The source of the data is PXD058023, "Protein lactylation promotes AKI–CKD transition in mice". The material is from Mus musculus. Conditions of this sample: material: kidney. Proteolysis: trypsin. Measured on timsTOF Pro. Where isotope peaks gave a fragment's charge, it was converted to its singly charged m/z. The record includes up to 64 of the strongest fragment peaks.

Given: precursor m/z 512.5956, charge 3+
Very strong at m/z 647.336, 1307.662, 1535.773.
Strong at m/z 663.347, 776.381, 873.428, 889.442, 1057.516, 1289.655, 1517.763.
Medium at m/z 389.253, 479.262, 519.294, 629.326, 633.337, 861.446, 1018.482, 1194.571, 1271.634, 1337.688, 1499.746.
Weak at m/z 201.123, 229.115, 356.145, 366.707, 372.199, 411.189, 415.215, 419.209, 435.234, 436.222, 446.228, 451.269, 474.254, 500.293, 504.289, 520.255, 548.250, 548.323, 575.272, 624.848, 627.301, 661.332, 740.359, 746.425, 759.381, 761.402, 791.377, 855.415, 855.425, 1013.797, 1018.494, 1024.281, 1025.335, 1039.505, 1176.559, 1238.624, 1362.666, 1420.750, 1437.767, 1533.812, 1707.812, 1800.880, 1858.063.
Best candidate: DLLHPSPEEEK(hib)R [probable]
Modifications: hydroxyisobutyrylation on K11 | Molecular formula: C66H106N18O24 | Monoisotopic mass: 1534.7627 Da | Error: +1.5 ppm | Protein match: Small ribosomal subunit protein eS27 (Rps27, Q6ZWU9) | Organism: Mus musculus | Neutral mass: 1534.765 Da | Stretches of unproven order: P5-S6, K11-R12
Labelled peaks:
201.12: a2
229.12: b2
356.15: internal-PEE
389.25: y2
411.19: internal-PSPE
435.23: internal-LHPS
436.22: b8-H2O^2+
451.27: a4
474.25: y11^3+
479.26: b4
520.26: y8-H2O^2+
629.33: y4-H2O
647.34: y4
663.35: b6
776.38: y5
855.43: y6-H2O
861.45: a8
873.43: y6
889.44: b8
1018.48: b9
1039.51: y8-H2O
1057.52: y8
1176.56: y9-H2O
1194.57: y9
1289.66: y10-H2O
1307.66: y10
1420.75: y11
1535.77: p